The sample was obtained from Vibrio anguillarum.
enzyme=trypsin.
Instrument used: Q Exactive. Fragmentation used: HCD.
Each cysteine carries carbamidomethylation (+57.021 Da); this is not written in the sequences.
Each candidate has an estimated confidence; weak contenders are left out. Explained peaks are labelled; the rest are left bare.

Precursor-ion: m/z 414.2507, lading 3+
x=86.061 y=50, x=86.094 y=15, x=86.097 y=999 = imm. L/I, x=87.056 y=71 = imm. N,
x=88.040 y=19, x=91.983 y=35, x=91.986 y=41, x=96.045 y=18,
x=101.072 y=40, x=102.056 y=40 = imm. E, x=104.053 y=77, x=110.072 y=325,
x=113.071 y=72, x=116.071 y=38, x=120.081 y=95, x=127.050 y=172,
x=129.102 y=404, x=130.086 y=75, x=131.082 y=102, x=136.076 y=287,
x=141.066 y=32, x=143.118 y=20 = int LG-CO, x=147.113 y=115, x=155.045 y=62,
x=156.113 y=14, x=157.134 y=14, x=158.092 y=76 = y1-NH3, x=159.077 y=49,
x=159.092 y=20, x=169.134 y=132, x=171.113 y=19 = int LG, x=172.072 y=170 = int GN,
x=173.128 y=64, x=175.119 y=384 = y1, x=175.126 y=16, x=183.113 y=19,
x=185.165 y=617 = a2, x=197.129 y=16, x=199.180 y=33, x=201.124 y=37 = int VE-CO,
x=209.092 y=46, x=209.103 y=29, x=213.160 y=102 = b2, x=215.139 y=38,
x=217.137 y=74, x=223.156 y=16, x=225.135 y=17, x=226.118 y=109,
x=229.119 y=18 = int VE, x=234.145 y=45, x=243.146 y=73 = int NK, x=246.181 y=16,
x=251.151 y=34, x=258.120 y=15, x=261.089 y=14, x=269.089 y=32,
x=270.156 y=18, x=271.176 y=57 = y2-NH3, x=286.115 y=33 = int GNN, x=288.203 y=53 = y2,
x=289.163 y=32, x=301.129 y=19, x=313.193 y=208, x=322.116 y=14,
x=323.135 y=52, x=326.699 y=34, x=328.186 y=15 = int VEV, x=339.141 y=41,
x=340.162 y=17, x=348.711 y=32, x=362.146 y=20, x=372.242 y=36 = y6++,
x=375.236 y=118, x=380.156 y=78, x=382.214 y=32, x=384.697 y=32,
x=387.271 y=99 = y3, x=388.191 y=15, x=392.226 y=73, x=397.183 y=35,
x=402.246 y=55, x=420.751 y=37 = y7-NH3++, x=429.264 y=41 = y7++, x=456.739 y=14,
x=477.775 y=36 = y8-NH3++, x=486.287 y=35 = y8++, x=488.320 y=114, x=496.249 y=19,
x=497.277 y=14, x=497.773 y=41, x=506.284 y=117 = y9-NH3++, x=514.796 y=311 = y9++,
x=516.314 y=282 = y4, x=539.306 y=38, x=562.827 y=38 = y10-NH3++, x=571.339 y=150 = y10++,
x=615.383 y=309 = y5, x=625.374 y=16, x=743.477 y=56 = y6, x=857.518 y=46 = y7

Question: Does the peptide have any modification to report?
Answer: No modifications to list.

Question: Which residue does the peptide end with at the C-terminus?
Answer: The residue is arginine (R).

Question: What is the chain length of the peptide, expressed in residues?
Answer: Residues: 11.

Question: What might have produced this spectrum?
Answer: VLGNNKVEVIR - 99%